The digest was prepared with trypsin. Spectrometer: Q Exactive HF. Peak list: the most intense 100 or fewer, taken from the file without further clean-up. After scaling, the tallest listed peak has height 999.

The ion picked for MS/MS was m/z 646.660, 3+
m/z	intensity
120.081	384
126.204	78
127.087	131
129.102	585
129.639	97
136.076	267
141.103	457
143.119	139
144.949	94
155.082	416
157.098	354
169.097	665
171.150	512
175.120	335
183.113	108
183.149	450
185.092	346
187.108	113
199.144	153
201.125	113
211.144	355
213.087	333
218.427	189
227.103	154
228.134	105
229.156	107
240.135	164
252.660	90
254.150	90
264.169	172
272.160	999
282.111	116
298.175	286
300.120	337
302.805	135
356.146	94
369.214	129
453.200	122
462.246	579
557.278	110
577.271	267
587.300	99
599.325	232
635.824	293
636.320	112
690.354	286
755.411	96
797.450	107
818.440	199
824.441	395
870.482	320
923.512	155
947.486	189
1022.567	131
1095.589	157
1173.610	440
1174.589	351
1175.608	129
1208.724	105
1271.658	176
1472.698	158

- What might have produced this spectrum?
  APLSPDSPPEEKIDWTR
Confidence: 99%

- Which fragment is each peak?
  [(141.103, "a2"), (169.097, "b2"), (175.120, "y1"), (264.169, "b3-H2O"), (298.175, "int(PLS)"), (300.120, "int(SPD)"), (356.146, "int(PEE)"), (369.214, "b4"), (453.200, "int(PPEE)"), (462.246, "y3"), (577.271, "y4"), (587.300, "y9(2+)"), (635.824, "y10(2+)"), (636.320, "y10(2+) iso1"), (690.354, "y5"), (818.440, "y6"), (947.486, "y7"), (1173.610, "y9"), (1472.698, "y12")]